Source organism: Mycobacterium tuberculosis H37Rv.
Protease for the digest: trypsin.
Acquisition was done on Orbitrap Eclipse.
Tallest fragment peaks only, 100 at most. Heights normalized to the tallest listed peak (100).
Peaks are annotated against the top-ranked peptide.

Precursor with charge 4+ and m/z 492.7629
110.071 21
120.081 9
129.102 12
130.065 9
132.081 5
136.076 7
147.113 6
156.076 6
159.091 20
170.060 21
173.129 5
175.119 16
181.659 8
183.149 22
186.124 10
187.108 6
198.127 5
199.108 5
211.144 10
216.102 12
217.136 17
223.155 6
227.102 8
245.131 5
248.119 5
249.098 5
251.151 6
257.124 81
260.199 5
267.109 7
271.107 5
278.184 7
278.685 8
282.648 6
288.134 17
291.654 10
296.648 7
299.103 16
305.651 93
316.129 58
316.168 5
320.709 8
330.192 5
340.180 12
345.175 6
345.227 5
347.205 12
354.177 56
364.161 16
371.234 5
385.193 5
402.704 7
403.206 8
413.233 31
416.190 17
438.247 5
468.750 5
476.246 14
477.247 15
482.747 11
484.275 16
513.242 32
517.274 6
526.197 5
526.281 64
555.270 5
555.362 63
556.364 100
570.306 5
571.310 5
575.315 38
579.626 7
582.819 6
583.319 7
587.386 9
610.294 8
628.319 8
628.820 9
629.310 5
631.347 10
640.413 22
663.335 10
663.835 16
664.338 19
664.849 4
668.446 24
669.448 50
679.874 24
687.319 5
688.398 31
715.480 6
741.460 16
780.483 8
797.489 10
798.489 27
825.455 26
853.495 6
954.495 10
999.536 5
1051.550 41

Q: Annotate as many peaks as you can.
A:
Imm-H	110.071
y(1)	175.119
internal-PL-CO	183.149
internal-PE-CO	199.108
internal-PL	211.144
internal-HI-CO	223.155
internal-PE	227.102
b(5)-H2O 2+	248.119
internal-EH-H2O	249.098
internal-HI	251.151
b(5) 2+	257.124
internal-EH	267.109
b(6)-H2O 2+	296.648
b(6) 2+	305.651
b(7)-H2O 2+	345.175
y(3)	347.205
b(7) 2+	354.177
internal-PEH	364.161
b(8) 2+	402.704
y(7) 2+	413.233
b(4)	416.190
y(8)-H2O 2+	468.750
y(4)	476.246
internal-LPEH	477.247
b(5)	513.242
y(9)-H2O 2+	517.274
y(9) 2+	526.281
y(5)	575.315
y(10) 2+	582.819
y(10) 2+ 13C	583.319
b(6)	610.294
y(11) 2+	631.347
y(12) 2+	679.874
y(6)	688.398
y(7)	825.455
y(8)	954.495
y(9)	1051.550

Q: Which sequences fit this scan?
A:
* GSDRPPPPLPEHIVEATR - 0.99
Looks chimeric with: WEIPIGLR, 2+, precursor 492.29. Ions: b(2) 316.129, y(3) 345.227, y(5) 555.362, y(6) 668.446, y(7) 797.489